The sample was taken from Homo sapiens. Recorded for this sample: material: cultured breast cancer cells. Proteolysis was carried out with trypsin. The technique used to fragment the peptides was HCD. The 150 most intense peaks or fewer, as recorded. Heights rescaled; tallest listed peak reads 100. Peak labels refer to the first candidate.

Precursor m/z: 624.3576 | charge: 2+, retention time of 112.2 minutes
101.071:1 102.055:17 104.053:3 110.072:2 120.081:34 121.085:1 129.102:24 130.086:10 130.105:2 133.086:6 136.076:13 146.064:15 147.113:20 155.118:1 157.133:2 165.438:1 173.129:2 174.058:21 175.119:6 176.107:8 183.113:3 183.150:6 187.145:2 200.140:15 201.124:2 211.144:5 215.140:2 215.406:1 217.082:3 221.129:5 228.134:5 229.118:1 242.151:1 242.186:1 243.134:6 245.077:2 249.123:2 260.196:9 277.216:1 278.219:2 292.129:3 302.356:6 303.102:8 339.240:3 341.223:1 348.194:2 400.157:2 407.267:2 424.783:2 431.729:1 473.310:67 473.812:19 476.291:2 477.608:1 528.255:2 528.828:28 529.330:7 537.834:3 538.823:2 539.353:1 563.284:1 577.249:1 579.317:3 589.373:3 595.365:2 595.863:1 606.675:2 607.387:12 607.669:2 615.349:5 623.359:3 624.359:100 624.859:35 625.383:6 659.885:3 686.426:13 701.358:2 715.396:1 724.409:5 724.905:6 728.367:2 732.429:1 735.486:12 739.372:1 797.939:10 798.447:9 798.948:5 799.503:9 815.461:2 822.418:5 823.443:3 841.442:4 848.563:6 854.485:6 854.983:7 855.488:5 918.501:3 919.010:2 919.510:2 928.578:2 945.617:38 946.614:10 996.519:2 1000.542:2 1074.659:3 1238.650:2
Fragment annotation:
ion	m/z
y1 +K	147.11
y2 +L	260.20
y3 +F	407.27
y5 +SL	607.39
y6 +K	735.49
y7 +L	848.56
y7²⁺	424.78
y8 +P	945.62
y8²⁺	473.31
y9 +E	1074.66
y9²⁺	537.83
b1 +(+42.01)-M	174.06
b2 +E	303.10
b3 +P	400.16
b6 +LKS	728.37
b7 +L	841.44
y1-H2O	129.10
y1-NH3	130.09
y2-H2O	242.19
y5-H2O	589.37
y8-NH3	928.58
y9-H2O²⁺	528.83
b7-H2O	823.44
a1	146.06
p-H2O²⁺	615.35
p²⁺	624.36
internal-SL-CO	173.13
internal-SL-H2O	183.11
internal-PL-CO	183.15
internal-SL	201.12
internal-PL	211.14
internal-PLK	339.24
internal-SLF	348.19
internal-KSLF	476.29
internal-PLKSLF	686.43
E immonium	102.06
M immonium	104.05
F immonium	120.08
F immonium+i	121.09
y1-H2O+i	130.11
y8²⁺+i	473.81
y9-H2O²⁺+i	529.33
p²⁺+i	624.86
y8+i	946.61
Candidate: (+42.01)-MEPLKSLFLK
ID confidence: 99%
Chemical formula: C59H98N12O15S
Monoisotopic mass: 1246.6995 Da
Matched intensity: 72%
Protein: Mitogen-activated protein kinase kinase kinase 11 (MAP3K11, Q16584)
Residues: 1-10
Organism: Homo sapiens
Neutral mass: 1246.701 Da
Order taken from the database: none